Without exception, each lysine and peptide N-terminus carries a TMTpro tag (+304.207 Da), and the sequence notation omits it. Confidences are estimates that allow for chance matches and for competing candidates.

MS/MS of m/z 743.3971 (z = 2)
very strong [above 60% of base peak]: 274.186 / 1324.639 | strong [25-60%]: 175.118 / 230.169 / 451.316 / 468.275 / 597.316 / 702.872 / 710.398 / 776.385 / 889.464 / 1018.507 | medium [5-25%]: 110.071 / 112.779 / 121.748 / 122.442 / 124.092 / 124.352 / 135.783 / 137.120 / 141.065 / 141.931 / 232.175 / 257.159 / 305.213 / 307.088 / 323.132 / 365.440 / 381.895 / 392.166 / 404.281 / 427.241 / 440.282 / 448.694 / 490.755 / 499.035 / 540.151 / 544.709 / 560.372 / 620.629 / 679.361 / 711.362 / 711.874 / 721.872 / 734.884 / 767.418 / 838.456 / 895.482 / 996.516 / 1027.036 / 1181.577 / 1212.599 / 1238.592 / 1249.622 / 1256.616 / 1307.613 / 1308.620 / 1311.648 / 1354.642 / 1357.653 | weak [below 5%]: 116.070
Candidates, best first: {"YEIGAGTSEVR": 0.99}
Elemental formula: C58[13C]7H105N15[15N]2O22
Monoisotopic mass: 1484.7796 Da
Matched intensity: 43%
Bond coverage: 9 of 10
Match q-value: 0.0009
Taxon: Mus musculus
Measured neutral mass: 1484.780 Da
Cleavage: one end was not made by the enzyme
Peak identities: [(175.118, "y_1"), (274.186, "y_2"), (776.385, "y_8"), (889.464, "y_9"), (1018.507, "y_10"), (468.275, "b_1"), (597.316, "b_2"), (710.398, "b_3"), (767.418, "b_4"), (838.456, "b_5"), (895.482, "b_6"), (996.516, "b_7"), (1212.599, "b_9"), (257.159, "y_2-NH3"), (440.282, "a_1"), (734.884, "precursor-NH3²⁺"), (305.213, "cleaved tag")]

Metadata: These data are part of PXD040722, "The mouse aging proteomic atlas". Organism: Mus musculus. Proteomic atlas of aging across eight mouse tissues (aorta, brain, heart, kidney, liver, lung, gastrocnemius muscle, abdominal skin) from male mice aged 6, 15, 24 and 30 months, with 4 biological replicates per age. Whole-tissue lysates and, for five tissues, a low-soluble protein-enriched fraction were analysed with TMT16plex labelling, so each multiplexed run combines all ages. Conditions of this sample: strain: C57BL/6J; genotype: wild type; mixed in run: ages 6, 15, 24 and 30 months. Enzyme: trypsin. These spectra were measured on Orbitrap Fusion Lumos.